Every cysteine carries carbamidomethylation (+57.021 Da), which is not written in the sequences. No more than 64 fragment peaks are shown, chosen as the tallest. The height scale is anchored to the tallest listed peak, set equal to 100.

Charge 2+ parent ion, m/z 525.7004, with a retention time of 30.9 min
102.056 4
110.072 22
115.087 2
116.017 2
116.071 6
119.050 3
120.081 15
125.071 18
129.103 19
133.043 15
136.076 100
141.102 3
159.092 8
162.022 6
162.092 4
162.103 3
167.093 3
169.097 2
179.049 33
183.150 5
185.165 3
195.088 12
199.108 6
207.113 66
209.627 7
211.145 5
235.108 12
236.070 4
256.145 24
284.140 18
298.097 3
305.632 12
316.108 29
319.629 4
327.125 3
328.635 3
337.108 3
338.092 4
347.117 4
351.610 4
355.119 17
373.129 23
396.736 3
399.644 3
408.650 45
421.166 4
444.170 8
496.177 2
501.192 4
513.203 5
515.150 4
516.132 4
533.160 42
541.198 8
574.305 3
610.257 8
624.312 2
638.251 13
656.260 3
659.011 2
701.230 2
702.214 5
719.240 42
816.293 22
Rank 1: YAPWCGHC (0.99)
PTMs: only the fixed ones | Calculated monoisotopic mass: 1049.3848 Da | Error: +1.4 ppm | Share of listed intensity explained: 76% | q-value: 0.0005 | Precursor neutral mass: 1049.386 Da | Termini: one end was not made by the enzyme
Ions assigned: 179.049 -> y1 +C | 316.108 -> y2 +H | 373.129 -> y3 +G | 533.160 -> y4 +C | 719.240 -> y5 +W | 816.293 -> y6 +P | 408.650 -> y6++ | 444.170 -> y7++ +A | 235.108 -> b2 +YA | 298.097 -> y2-H2O | 355.119 -> y3-H2O | 515.150 -> y4-H2O | 207.113 -> a2 | 141.102 -> internal AP-CO | 167.093 -> internal GH-CO | 169.097 -> internal AP | 195.088 -> internal GH | 256.145 -> internal PW-CO | 284.140 -> internal PW | 347.117 -> internal WC | 501.192 -> internal PWCG | 541.198 -> internal WCGH | 638.251 -> internal PWCGH | 110.072 -> imm(H) | 133.043 -> imm(C(cam)) | 136.076 -> imm(Y) | 159.092 -> imm(W)

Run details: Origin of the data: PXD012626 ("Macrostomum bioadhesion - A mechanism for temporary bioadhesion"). organism=Macrostomum lignano. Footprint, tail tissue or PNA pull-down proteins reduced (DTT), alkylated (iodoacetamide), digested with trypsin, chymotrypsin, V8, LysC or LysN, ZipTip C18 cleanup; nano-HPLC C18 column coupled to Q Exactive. Sample details: strain: DV1; material: tail tissue; extract: deglycosylated. The peptides come from proteins digested with Lys-N. Acquired on Q Exactive with HCD.